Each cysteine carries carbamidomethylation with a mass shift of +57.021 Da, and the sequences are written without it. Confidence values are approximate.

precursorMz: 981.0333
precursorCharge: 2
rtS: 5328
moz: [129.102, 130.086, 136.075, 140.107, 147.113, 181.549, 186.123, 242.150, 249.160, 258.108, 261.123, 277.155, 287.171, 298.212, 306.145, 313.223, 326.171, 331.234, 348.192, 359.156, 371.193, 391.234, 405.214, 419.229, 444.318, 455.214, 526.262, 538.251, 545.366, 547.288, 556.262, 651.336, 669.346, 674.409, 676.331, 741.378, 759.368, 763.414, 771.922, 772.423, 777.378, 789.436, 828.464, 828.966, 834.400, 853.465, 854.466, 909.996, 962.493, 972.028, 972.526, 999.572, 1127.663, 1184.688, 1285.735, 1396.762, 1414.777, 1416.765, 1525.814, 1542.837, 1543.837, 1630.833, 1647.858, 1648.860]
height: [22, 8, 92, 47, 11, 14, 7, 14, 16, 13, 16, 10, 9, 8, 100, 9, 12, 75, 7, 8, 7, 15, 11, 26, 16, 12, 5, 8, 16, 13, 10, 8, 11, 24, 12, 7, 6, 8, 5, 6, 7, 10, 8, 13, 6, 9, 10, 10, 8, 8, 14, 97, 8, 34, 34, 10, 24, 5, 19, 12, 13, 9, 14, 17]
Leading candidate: AAYLQETGKPLDETLK[Propionyl]K - 0.90
Molecular formula: C88H145N21O29
Theoretical neutral mass: 1960.0517 Da
Precursor error: +0.2 ppm
Explained intensity: 85%
Cleavages seen: 14 of 16
From protein: Annexin A1 (ANXA1, P04083)
Neutral mass: 1960.052 Da
Residues the ladder does not order: P10-L11
Labelled peaks: 306.145 b3, 999.572 y8, 136.075 imm Y, 331.234 y2, 1184.688 y10, 1285.735 y11, 419.229 b4, 674.409 y5, 1414.777 y12, 129.102 y1-H2O, 1525.814 y13-NH3, 545.366 y4, 444.318 y3, 249.160 internal YL-CO, 391.234 a4, 242.150 internal LQ, 972.526 p-NH3++, 828.966 y14++ isotope, 258.108 internal QE, 547.288 b5, 1543.837 y13 isotope, 326.171 internal PLD, 676.331 b6, 455.214 internal PLDE, 1542.837 y13, 405.214 internal YLQ, 147.113 y1, 669.346 internal PLDETL, 789.436 y6, 277.155 internal YL, 556.262 internal PLDET, 1396.762 y12-H2O, 909.996 y15++, 313.223 y2-H2O, 287.171 internal TGK, 1630.833 b15, 763.414 y13-NH3++, 298.212 internal LK[Propionyl], 828.464 y14++, 359.156 internal QET, 972.028 p-H2O++, 962.493 b9, 130.086 y1-NH3, 1127.663 y9, 777.378 b7, 186.123 internal GK, 348.192 internal AYL, 371.193 internal LQE, 834.400 b8, 772.423 y13++ isotope, 771.922 y13++

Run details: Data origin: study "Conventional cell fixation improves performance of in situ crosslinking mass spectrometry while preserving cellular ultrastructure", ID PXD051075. Species listed for the study: Escherichia coli and Homo sapiens. The sample: strain: A549; material: cells; treatment: no fixation; dose: 1 mM labeling reagent; time: 30 min labeling; medium: Ham's F-12K with 10% FBS. The protease here was trypsin. Instrument: Orbitrap Eclipse, HCD.